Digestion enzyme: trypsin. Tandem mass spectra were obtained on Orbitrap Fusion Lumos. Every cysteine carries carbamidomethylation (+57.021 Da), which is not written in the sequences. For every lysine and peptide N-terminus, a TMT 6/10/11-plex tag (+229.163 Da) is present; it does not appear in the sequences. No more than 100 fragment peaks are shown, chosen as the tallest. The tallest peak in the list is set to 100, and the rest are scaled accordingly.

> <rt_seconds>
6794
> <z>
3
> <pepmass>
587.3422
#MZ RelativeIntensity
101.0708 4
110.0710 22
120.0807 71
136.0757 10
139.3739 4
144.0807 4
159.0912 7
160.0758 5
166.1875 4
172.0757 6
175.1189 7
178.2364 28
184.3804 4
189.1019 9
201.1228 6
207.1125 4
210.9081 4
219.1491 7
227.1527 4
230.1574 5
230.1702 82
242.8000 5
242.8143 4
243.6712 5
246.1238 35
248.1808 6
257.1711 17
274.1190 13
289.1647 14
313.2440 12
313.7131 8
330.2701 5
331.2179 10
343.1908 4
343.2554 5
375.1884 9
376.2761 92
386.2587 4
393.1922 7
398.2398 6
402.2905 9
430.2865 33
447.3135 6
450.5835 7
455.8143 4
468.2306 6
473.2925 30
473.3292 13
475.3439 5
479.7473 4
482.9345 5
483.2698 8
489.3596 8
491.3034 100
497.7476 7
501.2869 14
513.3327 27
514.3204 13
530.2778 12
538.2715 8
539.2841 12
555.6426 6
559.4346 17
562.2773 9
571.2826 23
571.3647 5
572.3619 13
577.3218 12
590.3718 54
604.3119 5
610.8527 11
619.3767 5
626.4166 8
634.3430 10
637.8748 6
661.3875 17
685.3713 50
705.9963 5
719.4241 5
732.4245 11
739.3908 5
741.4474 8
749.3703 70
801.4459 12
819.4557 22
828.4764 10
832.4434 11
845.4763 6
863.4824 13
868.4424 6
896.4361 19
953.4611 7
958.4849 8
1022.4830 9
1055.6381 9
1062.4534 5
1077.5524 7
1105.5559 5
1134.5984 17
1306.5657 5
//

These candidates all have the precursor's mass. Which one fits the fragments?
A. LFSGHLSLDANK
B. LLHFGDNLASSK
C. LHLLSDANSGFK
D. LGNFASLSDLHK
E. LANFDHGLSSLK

It's D: LGNFASLSDLHK.

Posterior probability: 99%
Identified fragments:
immonium H: 110.0710
immonium F: 120.0807
cleaved tag: 230.1702
y2 2+: 257.1711
y3 2+: 313.7131
b1: 343.2554
y1: 376.2761
y2: 513.3327
b3: 514.3204
y3: 626.4166
b4: 661.3875
b5: 732.4245
y4: 741.4474
b6-H2O: 801.4459
b6: 819.4557
y5: 828.4764
b9: 1134.5984